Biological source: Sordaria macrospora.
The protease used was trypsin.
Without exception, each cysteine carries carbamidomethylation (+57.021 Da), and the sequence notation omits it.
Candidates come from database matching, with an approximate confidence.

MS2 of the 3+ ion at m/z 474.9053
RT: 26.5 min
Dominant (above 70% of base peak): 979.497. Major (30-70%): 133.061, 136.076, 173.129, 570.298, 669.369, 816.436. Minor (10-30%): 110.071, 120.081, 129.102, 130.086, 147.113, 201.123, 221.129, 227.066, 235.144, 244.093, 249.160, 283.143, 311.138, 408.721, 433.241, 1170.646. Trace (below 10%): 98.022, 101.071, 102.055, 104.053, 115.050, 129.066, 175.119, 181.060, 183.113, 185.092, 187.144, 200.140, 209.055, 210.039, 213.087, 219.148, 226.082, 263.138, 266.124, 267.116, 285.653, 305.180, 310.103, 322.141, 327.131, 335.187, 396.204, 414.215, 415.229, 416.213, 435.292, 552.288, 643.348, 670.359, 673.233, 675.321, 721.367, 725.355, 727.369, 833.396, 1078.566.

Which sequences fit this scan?
1. DQTVYFVHQSAK: secure, 99%

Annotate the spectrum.
979.50 y(8)
136.08 Imm-Y
570.30 y(5)
816.44 y(7)
669.37 y(6)
120.08 Imm-F
129.10 y(1)-H2O
244.09 b(2)
408.72 y(7)++
201.12 y(2)-NH3
283.14 int. YF-CO
110.07 Imm-H
227.07 b(2)-NH3
147.11 y(1)
433.24 y(4)
130.09 y(1)-NH3
235.14 int. VY-CO
311.14 int. YF
285.65 y(5)++
1078.57 y(9)
266.12 int. HQ
226.08 b(2)-H2O
415.23 y(4)-H2O
305.18 y(3)
416.21 y(4)-NH3
101.07 Imm-Q
327.13 b(3)-H2O
263.14 int. VY
200.14 y(2)-H2O
552.29 y(5)-H2O
335.19 y(6)++